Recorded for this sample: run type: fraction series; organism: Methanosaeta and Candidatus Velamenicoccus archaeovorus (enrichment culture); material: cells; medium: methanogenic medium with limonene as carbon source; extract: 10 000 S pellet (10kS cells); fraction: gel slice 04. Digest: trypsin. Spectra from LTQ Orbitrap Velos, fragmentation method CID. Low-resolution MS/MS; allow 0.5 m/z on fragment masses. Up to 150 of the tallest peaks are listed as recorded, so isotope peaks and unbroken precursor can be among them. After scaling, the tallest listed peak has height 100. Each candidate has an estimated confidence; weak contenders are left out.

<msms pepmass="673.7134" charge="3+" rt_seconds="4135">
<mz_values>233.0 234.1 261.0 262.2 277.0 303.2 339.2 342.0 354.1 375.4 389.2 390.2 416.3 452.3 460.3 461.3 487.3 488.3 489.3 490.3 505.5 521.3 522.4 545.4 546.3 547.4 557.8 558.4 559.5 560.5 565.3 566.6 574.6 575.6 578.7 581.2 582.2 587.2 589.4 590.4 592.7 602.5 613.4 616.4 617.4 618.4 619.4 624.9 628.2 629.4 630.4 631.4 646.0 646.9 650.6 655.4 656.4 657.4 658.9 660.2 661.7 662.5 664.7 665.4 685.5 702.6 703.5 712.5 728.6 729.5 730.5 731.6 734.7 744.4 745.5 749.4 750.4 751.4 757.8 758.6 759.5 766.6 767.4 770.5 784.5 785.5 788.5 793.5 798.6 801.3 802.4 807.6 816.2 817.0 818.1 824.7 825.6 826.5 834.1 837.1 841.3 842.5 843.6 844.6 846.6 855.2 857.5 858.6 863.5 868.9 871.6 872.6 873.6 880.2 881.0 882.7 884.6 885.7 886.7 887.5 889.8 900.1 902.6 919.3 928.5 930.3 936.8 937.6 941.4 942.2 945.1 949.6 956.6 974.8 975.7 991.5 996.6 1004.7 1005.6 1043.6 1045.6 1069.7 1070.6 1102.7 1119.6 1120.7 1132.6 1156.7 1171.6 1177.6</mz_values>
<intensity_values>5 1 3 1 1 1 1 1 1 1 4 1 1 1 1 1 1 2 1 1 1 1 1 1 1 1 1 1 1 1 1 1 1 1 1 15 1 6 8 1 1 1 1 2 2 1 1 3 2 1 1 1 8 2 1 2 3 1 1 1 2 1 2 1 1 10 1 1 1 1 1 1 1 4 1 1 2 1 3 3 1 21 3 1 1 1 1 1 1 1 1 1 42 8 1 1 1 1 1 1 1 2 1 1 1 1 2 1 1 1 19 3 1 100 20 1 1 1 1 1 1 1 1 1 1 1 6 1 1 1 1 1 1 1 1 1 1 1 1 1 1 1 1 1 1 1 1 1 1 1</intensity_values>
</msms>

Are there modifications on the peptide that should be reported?
No, nothing to report.

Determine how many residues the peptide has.
The peptide is 18 residues long.

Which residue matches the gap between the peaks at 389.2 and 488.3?
Gap of 99.1 observed, consistent with residue mass 99.1 for valine (V).

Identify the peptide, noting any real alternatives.
FLQVQLIGEQLGGDVFKK 0.99

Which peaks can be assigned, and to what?
233.0 a2
261.0 b2
389.2 b3
390.2 b3 M+1
488.3 b4
581.2 y16-H2O 3+ or y11-NH3 2+
587.2 y16 3+
589.4 y11 2+
624.9 y17 3+
646.0 y12 2+
702.6 y13 2+
750.4 y7
751.4 y7 M+1
766.6 y14 2+
816.2 y15 2+
880.2 y16 2+

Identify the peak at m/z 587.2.
The peak at m/z 587.2 belongs to y16 3+, i.e. the last 16 residues (QVQLIGEQLGGDVFKK), charge 3+.

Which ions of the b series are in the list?
b2, b3 and b4.

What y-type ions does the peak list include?
y7, y11, y12, y13, y14, y15, y16 and y17.